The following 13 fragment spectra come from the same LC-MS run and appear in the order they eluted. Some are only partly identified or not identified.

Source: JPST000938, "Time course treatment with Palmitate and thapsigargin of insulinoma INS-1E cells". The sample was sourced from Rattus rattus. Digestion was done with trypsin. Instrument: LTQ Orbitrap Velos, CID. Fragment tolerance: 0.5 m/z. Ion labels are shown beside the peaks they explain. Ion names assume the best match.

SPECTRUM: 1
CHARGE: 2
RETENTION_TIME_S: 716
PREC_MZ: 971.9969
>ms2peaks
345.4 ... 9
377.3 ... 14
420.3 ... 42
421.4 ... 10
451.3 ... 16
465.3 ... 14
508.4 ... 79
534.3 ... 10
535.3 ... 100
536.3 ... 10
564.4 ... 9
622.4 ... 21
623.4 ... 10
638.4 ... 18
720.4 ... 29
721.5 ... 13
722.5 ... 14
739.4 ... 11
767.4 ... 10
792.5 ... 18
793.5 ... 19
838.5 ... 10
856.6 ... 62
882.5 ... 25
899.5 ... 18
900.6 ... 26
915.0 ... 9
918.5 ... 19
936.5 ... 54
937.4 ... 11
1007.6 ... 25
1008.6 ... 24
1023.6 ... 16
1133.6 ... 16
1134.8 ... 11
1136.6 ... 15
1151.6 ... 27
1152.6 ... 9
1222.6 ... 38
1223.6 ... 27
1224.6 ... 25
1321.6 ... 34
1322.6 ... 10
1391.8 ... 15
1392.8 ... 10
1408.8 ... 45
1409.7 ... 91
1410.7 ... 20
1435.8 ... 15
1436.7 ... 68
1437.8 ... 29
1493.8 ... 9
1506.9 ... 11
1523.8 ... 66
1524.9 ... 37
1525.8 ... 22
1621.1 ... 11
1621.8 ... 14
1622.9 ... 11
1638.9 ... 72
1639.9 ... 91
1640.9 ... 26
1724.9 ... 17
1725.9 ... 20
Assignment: unidentified
Neutral mass: 1941.979 Da

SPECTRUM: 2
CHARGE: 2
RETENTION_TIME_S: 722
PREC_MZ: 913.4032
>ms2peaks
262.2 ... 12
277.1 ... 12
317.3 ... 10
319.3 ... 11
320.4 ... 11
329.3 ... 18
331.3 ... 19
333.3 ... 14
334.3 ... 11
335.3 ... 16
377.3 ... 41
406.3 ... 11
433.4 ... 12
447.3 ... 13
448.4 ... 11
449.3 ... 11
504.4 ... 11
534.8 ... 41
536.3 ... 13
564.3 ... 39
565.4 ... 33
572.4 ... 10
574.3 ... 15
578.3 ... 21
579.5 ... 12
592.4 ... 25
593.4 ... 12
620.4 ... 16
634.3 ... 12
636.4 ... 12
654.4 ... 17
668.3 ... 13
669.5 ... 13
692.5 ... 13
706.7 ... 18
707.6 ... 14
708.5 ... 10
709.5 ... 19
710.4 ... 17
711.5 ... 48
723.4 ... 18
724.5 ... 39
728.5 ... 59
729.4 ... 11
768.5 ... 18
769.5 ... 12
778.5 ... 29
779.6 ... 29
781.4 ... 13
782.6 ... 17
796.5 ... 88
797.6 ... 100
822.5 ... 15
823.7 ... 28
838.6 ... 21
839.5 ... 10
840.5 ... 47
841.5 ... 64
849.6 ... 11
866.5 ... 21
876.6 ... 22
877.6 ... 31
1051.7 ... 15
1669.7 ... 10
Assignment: unidentified
Neutral mass: 1824.792 Da

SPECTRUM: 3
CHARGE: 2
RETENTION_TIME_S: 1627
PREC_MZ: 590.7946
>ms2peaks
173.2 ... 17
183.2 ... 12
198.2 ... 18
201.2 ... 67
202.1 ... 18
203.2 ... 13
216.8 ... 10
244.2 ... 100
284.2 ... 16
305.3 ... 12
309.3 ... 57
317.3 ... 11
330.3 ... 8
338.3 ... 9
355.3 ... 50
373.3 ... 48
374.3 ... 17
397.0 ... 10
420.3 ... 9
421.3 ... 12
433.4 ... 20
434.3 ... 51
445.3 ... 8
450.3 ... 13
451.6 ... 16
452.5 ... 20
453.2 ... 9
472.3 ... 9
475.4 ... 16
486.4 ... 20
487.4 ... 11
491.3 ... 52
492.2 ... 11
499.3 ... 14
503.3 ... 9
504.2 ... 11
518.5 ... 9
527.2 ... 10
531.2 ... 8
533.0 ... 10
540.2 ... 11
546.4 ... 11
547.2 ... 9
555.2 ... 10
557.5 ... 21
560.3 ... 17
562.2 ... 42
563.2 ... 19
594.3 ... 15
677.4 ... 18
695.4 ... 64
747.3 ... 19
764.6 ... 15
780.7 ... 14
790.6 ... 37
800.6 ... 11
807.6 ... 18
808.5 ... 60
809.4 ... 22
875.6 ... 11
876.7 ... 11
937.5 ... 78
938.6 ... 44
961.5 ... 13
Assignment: no peptide assigned
Neutral mass: 1179.575 Da

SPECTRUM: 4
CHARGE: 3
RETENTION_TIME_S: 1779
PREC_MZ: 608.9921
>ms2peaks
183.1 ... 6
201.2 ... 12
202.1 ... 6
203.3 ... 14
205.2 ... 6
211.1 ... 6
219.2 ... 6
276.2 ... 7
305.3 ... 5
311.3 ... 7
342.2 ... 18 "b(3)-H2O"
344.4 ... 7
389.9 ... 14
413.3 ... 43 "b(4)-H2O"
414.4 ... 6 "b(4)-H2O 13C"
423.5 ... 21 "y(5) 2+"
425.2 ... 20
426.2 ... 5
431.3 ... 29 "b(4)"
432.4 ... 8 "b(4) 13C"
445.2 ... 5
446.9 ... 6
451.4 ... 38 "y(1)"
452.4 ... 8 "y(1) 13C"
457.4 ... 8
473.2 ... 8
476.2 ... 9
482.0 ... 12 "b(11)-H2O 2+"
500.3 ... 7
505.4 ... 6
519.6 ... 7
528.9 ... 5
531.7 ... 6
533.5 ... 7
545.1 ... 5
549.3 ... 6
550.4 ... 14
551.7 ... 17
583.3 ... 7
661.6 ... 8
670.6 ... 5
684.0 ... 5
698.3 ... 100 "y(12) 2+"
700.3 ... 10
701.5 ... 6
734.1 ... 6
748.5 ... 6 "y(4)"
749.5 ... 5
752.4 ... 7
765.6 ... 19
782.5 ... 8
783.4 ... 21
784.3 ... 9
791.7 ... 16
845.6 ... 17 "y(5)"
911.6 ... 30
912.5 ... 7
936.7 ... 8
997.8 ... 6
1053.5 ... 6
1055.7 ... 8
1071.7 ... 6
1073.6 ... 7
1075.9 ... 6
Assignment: [+42.0106]-SETAPAAPAAAPPAEK[+304.2054] (prob. 0.90)
Molecular formula: C73[13C]7H129N20[15N]O27 | Neutral mass: 1823.954 Da

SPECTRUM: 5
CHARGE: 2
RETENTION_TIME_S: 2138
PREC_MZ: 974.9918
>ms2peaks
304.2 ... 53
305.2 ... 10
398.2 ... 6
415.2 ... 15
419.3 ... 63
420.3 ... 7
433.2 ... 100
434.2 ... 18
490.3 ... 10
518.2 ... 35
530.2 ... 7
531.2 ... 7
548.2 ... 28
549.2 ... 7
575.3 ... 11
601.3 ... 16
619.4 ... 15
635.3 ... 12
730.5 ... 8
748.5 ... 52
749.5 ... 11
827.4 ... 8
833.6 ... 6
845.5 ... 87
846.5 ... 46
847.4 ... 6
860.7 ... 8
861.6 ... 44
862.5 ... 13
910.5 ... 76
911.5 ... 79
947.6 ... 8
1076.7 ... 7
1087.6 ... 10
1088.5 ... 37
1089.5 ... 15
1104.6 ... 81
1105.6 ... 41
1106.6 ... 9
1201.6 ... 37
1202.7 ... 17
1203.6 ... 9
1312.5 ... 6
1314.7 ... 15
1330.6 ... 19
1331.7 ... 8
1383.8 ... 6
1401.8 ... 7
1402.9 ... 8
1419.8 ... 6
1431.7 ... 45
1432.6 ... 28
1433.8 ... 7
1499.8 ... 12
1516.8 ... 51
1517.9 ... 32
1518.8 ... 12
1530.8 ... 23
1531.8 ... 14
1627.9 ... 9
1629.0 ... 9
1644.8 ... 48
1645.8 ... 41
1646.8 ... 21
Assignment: unassigned
Neutral mass: 1947.969 Da

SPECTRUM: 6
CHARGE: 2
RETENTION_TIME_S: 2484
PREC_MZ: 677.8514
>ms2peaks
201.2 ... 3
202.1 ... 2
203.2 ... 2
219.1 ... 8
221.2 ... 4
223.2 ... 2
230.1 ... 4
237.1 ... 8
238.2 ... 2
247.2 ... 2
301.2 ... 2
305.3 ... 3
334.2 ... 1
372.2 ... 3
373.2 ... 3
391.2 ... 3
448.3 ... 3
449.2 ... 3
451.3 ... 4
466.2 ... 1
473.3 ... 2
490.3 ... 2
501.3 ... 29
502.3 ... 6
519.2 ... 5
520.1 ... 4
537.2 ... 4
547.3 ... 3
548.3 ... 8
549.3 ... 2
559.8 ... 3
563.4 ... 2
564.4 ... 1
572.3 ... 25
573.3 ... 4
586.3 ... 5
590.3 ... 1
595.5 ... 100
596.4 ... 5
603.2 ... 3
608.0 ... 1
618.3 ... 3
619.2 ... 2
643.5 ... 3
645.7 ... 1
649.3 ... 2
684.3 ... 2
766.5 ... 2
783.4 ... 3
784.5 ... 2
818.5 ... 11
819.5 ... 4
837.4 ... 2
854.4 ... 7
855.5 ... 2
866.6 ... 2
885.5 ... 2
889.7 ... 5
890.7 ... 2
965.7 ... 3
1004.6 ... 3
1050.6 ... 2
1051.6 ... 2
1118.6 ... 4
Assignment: unknown
Neutral mass: 1353.688 Da

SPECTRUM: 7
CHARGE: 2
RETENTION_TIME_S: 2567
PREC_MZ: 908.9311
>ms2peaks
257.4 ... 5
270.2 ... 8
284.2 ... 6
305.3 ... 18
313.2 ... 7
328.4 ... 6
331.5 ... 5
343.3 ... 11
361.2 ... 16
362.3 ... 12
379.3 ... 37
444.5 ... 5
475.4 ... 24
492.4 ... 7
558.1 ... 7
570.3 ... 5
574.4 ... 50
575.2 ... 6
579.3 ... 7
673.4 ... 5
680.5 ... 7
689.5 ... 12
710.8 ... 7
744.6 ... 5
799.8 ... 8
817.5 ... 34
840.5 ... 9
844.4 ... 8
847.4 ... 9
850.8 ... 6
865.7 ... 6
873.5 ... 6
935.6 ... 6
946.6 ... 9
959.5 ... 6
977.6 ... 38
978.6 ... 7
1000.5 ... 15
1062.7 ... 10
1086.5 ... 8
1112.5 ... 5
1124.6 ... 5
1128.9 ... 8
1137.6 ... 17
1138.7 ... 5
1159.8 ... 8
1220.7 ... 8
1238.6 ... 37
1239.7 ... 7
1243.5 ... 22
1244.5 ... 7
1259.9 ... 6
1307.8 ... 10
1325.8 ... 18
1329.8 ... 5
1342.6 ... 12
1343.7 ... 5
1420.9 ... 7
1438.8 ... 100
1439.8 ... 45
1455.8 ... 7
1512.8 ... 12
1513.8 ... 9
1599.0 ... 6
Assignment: not identified
Neutral mass: 1815.848 Da

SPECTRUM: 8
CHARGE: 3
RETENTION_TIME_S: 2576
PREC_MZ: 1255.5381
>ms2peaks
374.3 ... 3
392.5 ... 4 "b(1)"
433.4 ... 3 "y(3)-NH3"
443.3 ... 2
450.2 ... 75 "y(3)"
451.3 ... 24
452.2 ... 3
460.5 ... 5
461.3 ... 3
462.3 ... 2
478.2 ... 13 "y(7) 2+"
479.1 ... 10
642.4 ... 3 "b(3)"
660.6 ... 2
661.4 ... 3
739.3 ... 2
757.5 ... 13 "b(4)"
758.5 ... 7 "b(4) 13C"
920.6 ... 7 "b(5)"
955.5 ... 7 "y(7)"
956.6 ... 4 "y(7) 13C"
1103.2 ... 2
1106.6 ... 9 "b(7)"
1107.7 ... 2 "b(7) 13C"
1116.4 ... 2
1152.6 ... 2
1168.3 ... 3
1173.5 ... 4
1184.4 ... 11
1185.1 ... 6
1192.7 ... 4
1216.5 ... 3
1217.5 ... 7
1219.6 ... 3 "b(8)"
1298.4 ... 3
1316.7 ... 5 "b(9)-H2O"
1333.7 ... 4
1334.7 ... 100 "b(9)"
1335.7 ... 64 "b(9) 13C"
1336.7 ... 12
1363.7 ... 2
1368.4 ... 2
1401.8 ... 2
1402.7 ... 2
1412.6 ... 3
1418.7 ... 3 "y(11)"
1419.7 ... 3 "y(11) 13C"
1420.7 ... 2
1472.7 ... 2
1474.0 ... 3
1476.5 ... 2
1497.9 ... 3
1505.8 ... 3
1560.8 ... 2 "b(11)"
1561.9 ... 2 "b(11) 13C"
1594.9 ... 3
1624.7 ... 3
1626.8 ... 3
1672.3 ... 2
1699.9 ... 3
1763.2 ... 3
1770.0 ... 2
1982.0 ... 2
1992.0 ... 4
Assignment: [+304.2054]-SSYDYGELDPEM[+15.9949]EM[+15.9949]AYEGQYDAYRDQFR (prob. 0.90)
Molecular formula: C156[13C]7H230N39[15N]O59S2 | Neutral mass: 3763.592 Da

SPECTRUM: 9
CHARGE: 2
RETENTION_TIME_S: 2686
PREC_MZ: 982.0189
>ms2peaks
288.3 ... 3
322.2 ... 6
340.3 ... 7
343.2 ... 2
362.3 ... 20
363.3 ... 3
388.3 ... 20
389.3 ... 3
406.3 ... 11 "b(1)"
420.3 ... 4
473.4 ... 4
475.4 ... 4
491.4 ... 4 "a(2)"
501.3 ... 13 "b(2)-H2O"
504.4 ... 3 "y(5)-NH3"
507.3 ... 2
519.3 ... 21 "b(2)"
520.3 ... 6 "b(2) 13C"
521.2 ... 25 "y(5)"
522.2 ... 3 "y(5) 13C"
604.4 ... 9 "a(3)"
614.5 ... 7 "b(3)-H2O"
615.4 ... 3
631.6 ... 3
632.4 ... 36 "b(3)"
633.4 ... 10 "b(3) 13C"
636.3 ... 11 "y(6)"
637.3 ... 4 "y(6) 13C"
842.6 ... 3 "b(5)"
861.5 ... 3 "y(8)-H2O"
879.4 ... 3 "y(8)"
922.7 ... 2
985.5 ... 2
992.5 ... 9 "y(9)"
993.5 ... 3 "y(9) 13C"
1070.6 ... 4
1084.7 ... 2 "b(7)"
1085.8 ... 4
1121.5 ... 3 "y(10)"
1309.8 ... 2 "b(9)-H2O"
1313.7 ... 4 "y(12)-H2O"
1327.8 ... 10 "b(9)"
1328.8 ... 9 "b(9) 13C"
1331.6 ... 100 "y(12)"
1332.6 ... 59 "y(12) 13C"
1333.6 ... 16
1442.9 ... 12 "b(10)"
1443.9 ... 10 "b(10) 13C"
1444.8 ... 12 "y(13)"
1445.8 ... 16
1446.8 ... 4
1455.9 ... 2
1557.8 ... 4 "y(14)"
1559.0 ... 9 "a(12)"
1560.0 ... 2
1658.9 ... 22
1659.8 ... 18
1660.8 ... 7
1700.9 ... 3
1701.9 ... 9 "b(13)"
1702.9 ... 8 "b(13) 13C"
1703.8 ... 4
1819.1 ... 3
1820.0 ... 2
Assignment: [+304.2054]-TLLPLELQDDGSDSR (prob. 0.99)
Molecular formula: C76[13C]7H139N22[15N]O31 | Neutral mass: 1962.023 Da

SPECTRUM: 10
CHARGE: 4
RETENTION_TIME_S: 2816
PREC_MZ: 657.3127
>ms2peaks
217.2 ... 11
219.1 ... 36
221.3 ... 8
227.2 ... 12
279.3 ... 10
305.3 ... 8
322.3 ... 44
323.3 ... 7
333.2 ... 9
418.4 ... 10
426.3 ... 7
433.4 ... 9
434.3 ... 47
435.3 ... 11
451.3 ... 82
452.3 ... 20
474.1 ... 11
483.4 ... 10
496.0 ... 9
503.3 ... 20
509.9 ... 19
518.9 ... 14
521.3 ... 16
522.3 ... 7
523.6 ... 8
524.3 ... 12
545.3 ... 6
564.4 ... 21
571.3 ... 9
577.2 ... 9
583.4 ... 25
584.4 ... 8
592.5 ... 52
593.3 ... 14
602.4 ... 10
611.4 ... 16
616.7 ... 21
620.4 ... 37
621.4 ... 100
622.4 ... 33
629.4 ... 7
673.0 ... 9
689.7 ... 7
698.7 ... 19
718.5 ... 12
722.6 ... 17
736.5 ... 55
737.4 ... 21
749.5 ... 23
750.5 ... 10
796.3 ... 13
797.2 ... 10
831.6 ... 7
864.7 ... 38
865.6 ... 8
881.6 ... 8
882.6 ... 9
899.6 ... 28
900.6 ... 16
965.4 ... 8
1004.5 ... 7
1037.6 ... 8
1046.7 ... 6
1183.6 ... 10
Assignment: none found
Neutral mass: 2625.222 Da

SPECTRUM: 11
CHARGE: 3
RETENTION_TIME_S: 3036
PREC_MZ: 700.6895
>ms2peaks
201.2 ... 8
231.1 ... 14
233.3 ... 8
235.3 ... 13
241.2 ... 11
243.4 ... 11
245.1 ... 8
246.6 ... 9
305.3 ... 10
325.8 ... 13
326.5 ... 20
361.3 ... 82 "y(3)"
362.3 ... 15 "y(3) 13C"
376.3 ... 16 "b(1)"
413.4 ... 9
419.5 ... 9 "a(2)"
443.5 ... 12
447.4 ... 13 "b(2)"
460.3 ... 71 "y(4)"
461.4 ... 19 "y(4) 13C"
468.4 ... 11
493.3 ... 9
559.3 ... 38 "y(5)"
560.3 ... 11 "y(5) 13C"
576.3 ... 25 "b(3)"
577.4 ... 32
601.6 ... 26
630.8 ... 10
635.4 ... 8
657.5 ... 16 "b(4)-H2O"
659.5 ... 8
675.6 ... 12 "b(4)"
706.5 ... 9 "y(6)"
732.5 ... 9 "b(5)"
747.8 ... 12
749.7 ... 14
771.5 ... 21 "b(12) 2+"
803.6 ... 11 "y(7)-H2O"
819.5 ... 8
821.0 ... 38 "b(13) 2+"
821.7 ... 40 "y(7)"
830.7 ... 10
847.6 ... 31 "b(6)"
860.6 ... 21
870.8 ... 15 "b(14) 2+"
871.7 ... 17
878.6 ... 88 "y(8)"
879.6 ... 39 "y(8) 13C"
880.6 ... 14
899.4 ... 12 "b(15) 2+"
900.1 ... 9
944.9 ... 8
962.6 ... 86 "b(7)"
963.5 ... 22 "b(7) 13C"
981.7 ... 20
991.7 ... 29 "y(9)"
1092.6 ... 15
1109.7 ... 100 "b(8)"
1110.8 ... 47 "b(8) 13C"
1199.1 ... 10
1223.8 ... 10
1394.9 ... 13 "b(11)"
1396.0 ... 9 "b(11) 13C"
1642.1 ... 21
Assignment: [+304.2054]-AAEVGDDFLGDFVVGER (prob. 0.99)
Molecular formula: C86[13C]7H142N23[15N]O31 | Neutral mass: 2099.047 Da

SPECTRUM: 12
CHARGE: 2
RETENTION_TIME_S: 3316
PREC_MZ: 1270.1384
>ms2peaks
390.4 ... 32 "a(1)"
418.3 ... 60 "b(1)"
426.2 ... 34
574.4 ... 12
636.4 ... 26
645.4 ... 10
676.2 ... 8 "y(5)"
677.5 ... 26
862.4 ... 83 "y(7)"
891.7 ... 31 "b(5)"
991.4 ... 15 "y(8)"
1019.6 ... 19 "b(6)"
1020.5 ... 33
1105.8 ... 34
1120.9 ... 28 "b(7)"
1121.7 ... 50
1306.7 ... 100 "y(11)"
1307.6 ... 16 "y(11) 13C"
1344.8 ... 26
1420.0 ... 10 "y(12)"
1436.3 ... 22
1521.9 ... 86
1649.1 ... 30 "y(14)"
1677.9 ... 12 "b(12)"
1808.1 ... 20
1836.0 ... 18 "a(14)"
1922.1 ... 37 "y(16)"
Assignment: [+304.2054]-IAEC[+57.0215]LQTISDLEADC[+57.0215]LDLR (prob. 0.99)
Molecular formula: C99[13C]7H179N28[15N]O38S2 | Neutral mass: 2538.262 Da

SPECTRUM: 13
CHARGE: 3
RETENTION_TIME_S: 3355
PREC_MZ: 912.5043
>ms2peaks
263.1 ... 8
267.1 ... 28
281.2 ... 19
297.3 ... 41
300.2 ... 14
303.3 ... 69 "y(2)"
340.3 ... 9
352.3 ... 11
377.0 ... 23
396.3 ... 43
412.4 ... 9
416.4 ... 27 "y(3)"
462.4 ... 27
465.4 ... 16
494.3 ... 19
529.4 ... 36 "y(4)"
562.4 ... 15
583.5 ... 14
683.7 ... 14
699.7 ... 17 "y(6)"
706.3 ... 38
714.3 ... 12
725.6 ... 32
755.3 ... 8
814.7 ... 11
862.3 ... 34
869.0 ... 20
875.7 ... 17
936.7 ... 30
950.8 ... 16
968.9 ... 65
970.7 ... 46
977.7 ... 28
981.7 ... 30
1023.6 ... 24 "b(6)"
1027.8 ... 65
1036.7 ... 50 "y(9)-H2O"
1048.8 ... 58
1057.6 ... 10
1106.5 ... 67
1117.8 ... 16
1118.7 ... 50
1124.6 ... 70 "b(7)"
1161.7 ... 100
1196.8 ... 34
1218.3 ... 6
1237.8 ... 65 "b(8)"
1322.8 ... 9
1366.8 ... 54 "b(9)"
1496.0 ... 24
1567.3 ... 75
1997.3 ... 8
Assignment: [+304.2054]-FLDETLTLEEADLQNAVIIQR (prob. 0.80); alternatively something unlisted (prob. 0.20)
Neutral mass: 2734.491 Da